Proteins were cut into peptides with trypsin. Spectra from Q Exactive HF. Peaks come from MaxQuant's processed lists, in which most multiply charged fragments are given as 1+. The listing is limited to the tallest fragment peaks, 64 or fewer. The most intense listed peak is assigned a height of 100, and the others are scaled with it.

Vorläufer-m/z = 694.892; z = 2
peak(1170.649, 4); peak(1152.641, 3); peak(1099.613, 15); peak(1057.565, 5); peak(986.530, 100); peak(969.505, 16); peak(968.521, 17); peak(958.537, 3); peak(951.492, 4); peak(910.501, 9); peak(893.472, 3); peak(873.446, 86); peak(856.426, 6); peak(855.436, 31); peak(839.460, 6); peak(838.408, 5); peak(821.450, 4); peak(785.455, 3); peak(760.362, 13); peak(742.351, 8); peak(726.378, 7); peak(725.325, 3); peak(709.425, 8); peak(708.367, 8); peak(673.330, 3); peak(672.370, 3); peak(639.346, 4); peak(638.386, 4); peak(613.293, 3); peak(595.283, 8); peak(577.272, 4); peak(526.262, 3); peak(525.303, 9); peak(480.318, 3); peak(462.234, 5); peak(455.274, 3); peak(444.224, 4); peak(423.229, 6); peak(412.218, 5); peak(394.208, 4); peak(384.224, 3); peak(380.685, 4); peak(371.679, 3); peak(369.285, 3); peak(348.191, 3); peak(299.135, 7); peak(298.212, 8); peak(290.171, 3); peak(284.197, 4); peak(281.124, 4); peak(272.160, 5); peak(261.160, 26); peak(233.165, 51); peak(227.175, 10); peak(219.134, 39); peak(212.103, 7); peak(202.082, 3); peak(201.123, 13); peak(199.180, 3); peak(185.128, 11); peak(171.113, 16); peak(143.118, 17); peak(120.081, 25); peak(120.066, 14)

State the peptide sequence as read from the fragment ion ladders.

With a charge of 2+, the precursor at m/z 694.892 amounts to 1387.769 Da as a neutral molecule.

Start at 19.018 (water plus a proton) and follow the y series from the C-terminus:
y1 120.066: +101.048 = T
y2 219.134: +99.068 = V
y3 290.171: +71.037 = A
What remains between the final y ion and the whole peptide (MH+)? 1098.61 = an unresolved gap

b series from the N-terminal end, starting value H+ (1.007):
b2 261.160: +260.153 = a gap consistent with F + L/I
b3 348.191: +87.031 = S
b4 462.234: +114.043 = N
b6 673.330: +211.096 = a gap consistent with N + P
b7 760.362: +87.032 = S
b8 873.446: +113.084 = L/I
b9 986.530: +113.084 = L/I
b10 1099.613: +113.083 = L/I
b11 1170.649: +71.036 = A
The last b ion falls 200.12 short of MH+ minus water, which corresponds to a gap consistent with L/I + S, or T + V

So far the sequence reads (260.153 Da)SN(211.096 Da)SLLLAVT, with masses in place of the unread parts. Any L could be I.

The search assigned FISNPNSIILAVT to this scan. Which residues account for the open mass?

FI weighs 260.152, for the gap of 260.153.
PN weighs 211.096, for the gap of 211.096.
Its calculated mass is 1387.771 Da, and the precursor gives 1387.769.

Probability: 99%
Identified fragments: 120.066 (y1) | 120.081 (imm(F)) | 143.118 (int AV-CO) | 171.113 (int AV) | 185.128 (int LA) | 199.180 (int II-CO) | 201.123 (y2-H2O) | 202.082 (int SN) | 212.103 (int NP) | 219.134 (y2) | 227.175 (int II) | 233.165 (a2) | 261.160 (b2) | 272.160 (y3-H2O) | 281.124 (int SNP-H2O) | 284.197 (int LAV) | 290.171 (y3) | 298.212 (int ILA) | 299.135 (int SNP) | 348.191 (b3) | 412.218 (int ISNP) | 444.224 (b4-H2O) | 462.234 (b4) | 525.303 (int PNSII) | 638.386 (int PNSIIL) | 673.330 (b6) | 742.351 (b7-H2O) | 760.362 (b7) | 855.436 (b8-H2O) | 856.426 (b8-NH3) | 873.446 (b8) | 958.537 (a9) | 968.521 (b9-H2O) | 969.505 (b9-NH3) | 986.530 (b9) | 1099.613 (b10) | 1152.641 (b11-H2O) | 1170.649 (b11)